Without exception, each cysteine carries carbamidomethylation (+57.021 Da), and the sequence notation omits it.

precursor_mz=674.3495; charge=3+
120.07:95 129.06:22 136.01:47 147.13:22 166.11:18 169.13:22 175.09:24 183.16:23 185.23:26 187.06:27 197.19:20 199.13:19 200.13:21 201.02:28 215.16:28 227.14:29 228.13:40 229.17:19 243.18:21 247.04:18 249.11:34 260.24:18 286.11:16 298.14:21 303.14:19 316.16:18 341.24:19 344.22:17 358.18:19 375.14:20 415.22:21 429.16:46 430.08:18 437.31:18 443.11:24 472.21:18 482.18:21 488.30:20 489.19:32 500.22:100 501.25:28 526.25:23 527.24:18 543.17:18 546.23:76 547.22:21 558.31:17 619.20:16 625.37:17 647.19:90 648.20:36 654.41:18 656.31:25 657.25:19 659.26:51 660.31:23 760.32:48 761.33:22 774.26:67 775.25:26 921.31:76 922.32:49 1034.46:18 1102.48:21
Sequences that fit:
* (ac)-VTDAAFIINLFDLGGEQR - fair, 80%
Observed mass: 2020.027 Da
Annotated peaks: 120.07 immonium F, 175.09 y1, 215.16 a2 or b4++, 243.18 b2, 286.11 y2-NH3, 303.14 y2, 358.18 b3, 429.16 b4, 430.08 b4 13C, 472.21 y4-NH3 or a5, 482.18 b5-H2O, 489.19 y4, 500.22 b5, 501.25 b5 13C, 546.23 y5, 547.22 y5 13C, 647.19 b6, 648.20 b6 13C, 659.26 y6, 660.31 y6 13C, 760.32 b7, 774.26 y7, 775.25 y7 13C, 921.31 y8, 922.32 y8 13C, 1034.46 y9

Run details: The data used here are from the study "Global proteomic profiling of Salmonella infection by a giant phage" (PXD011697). Taxon: Salmonella phage SPN3US. Recorded for this sample: material: cells; medium: M9CA medium with glucose. Proteolytic enzyme: trypsin. Spectrometer: Orbitrap Fusion Lumos. Expect fragment mass errors of up to 0.5 m/z.